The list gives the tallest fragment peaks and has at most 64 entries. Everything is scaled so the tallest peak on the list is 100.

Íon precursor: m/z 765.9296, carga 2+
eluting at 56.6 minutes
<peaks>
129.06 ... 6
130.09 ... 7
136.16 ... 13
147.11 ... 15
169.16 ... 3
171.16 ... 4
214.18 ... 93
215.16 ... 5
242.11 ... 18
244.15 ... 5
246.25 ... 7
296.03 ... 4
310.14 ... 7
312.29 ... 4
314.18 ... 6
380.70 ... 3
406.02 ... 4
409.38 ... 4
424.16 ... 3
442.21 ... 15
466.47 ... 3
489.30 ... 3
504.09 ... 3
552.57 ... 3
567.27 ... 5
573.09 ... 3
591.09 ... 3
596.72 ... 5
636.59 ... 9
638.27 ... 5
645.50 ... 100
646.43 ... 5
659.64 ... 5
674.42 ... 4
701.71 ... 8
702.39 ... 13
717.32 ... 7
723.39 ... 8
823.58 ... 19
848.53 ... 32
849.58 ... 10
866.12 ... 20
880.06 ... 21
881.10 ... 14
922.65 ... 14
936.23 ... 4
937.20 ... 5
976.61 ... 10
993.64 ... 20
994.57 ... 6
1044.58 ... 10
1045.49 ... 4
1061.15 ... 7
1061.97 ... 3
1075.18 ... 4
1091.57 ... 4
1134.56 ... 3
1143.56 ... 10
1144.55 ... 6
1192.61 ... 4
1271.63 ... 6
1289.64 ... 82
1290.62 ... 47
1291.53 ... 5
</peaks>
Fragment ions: 147.11 [y1], 246.25 [y2], 409.38 [y3], 567.27 [y5], 638.27 [y6], 848.53 [y8], 976.61 [y9], 1091.57 [y10], 1192.61 [y11], 1289.64 [y12], 645.50 [y12++], 702.39 [y13++], 242.11 [b2], 130.09 [y1-NH3], 1271.63 [y12-H2O], 636.59 [y12-H2O++], 214.18 [a2], 136.16 [immonium Y], 849.58 [y8 isotope], 1290.62 [y12 isotope]
Peptide candidates:
#1 (cam)-ALPTDKPLASAYVK (prob. 0.85)
#2 something unlisted (prob. 0.15)
Chemical formula: C70H115N17O21; Theoretical neutral mass: 1529.8453 Da; Precursor mass error: -0.5 ppm; Cleavages seen: 11 of 13; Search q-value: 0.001; Observed mass: 1529.845 Da; Stretches of unproven order: P7-L8, S10-A11

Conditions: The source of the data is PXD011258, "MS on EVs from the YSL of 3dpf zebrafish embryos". Taxonomy: Danio rerio. Sample conditions: material: extracellular vesicles. Protein cleavage by trypsin. Note that the data were acquired on LTQ Orbitrap with HCD fragmentation. MS2 resolution: low (0.5 m/z tolerance).